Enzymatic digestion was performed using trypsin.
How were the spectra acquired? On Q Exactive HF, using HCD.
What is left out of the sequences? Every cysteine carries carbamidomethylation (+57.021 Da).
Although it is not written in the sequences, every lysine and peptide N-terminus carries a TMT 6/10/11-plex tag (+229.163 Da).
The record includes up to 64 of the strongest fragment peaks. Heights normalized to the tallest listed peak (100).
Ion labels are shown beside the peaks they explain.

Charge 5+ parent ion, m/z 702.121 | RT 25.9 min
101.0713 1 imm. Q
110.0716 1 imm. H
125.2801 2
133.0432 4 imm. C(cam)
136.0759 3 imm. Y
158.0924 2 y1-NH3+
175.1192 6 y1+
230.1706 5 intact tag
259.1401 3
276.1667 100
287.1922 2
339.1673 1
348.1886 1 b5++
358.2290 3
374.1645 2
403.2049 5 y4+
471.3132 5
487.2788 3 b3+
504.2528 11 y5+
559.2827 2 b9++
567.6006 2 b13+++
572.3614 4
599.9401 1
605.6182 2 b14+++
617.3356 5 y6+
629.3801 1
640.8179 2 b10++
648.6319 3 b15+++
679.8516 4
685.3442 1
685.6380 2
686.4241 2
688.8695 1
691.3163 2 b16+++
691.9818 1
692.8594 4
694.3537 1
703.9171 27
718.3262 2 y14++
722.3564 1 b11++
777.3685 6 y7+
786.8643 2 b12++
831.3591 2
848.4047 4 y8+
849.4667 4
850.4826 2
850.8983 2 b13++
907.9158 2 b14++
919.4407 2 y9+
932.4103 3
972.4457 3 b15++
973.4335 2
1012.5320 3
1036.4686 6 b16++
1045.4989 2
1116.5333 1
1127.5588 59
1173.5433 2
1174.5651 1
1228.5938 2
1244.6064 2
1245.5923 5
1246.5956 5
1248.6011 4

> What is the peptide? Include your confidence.
AADAHVDAHYYEQNEQPTGTCAACITGGNR
How sure: confident, 99%

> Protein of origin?
Adenosine kinase (Adk, Q64640), residues 119 to 148.

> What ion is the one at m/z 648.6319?
The peak at m/z 648.6319 is b15+++: the first 15 residues (AADAHVDAHYYEQNE), charge 3+.

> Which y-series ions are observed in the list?
y1, y4, y5, y6, y7, y8, y9 and y14.